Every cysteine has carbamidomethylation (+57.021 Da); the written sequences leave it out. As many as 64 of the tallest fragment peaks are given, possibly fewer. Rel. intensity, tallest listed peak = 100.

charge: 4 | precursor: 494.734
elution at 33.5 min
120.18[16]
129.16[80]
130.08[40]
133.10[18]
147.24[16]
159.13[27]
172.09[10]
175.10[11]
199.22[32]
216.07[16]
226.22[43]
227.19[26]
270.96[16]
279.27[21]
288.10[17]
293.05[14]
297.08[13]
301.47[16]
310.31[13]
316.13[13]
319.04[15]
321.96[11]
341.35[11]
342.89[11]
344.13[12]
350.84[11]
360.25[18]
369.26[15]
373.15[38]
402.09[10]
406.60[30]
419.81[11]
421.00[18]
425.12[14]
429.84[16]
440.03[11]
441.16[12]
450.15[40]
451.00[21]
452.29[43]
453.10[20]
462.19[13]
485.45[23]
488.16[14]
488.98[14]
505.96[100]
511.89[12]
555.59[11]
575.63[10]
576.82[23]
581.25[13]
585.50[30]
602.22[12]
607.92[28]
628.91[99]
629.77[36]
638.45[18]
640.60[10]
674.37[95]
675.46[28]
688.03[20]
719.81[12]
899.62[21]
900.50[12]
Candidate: CKAAGNCWEPKPGFPEK
Confidence: near certain, 99%
Other possibilities: -
Modifications: only the fixed ones | Formula: C87H130N24O25S2 | Calculated mass: 1974.9080 Da | Explained intensity: 33% | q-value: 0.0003 | Precursor neutral mass: 1974.907 Da | Residues the ladder does not order: C1-A3, W8-E9, P10-K11, P12-F14, P15-E16
Labelled peaks: 147.24: y(1)+; 373.15: y(3)+; 674.37: y(6)+; 450.15: y(8)++; 607.92: y(10)++; 688.03: y(11)++; 360.25: b(3)+; 216.07: b(4)++; 488.16: b(5)+; 602.22: b(6)+; 129.16: y(1)-H2O+; 133.10: a(1)+; 899.62: y(8)+ or y(16)-H2O++; 120.18: F immonium; 159.13: W immonium; 675.46: y(6)+ 13C

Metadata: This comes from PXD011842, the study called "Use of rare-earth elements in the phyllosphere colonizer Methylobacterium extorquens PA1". Sampled organism(s): Methylorubrum extorquens PA1. The proteins underwent trypsin digestion. Setup: Orbitrap Fusion, HCD. Expect fragment mass errors of up to 0.5 m/z.